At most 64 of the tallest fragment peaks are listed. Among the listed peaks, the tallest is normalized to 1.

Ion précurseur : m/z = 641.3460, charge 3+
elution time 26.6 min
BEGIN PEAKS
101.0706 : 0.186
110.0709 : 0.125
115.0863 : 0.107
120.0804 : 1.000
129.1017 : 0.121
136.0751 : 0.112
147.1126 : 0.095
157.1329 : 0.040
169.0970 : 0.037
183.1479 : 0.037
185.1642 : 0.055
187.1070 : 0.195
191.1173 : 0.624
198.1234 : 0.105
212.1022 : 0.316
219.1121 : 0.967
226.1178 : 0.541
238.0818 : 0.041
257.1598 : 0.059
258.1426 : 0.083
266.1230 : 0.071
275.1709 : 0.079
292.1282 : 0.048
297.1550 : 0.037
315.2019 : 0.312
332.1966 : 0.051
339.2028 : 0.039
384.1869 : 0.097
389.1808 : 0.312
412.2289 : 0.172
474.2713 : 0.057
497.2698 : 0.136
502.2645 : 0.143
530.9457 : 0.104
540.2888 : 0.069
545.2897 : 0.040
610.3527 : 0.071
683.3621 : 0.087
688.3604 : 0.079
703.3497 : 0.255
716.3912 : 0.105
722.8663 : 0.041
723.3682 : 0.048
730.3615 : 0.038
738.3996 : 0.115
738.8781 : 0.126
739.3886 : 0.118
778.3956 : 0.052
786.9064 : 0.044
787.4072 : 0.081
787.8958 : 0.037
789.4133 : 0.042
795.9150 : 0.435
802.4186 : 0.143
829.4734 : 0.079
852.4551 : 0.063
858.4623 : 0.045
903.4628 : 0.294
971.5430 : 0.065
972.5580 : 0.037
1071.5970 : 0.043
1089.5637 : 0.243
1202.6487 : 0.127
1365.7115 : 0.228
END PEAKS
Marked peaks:
ion	m/z
Imm-Q	101.0706
Imm-H	110.0709
Imm-F	120.0804
y1-H2O	129.1017
Imm-Y	136.0751
y1	147.1126
a2	191.1173
internal-PQ-CO	198.1234
b2	219.1121
internal-PQ	226.1178
y2-H2O	257.1598
y2-NH3	258.1426
internal-QH	266.1230
y2	275.1709
internal-QY	292.1282
b3	332.1966
internal-LPQ	339.2028
internal-PQY	389.1808
y3	412.2289
internal-LPQY	502.2645
y12³⁺	530.9457
y4	540.2888
y8²⁺	545.2897
y10²⁺	683.3621
internal-PQYLK[Carboxymethyl]	688.3604
y5	703.3497
y11-NH3²⁺	738.8781
y12-H2O²⁺	786.9064
y12-NH3²⁺	787.4072
internal-PQYLK[Carboxymethyl]T	789.4133
y12²⁺	795.9150
y6	802.4186
y13²⁺	852.4551
y7	903.4628
y8	1089.5637
y9	1202.6487
y10	1365.7115
Best hit: FALPQYLK[Carboxymethyl]TVYQHQK (prob. 0.75)
Measured neutral mass: 1921.016 Da

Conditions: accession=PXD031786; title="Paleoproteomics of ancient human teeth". In terms of species, the sample is from Homo sapiens. Experimental condition: material: ancient tooth. Protein digestion was performed with trypsin. Acquired on Orbitrap Exploris 480.